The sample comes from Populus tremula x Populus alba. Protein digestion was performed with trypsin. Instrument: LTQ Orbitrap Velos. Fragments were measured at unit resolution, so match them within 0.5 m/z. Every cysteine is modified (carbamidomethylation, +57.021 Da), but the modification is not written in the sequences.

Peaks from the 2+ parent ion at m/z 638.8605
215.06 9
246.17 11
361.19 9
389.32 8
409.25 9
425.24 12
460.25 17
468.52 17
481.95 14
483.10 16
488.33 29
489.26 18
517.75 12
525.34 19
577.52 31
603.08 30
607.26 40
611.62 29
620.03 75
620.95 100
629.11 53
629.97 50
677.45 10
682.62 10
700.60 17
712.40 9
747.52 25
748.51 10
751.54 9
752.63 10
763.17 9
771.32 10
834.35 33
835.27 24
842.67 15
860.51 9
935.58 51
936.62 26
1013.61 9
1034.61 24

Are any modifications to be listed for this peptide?
No modifications to list.

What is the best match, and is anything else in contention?
EIVTSLGPAYVK
Probability: 99%

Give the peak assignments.
215.06 [a2], 246.17 [y2], 409.25 [y3], 425.24 [b4-H2O], 468.52 [y9 2+], 577.52 [y5], 700.60 [b7], 747.52 [y7], 748.51 [y7 13C], 834.35 [y8], 935.58 [y9], 936.62 [y9 13C], 1013.61 [b10-H2O], 1034.61 [y10]

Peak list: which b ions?
b7.

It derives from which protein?
Protein kinase domain-containing protein (POPTR_001G050700, U5GPJ4, Populus trichocarpa), residues 211 to 222; number of other genes with the same peptide: 3.

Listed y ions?
y2, y3, y5, y7, y8, y9 and y10.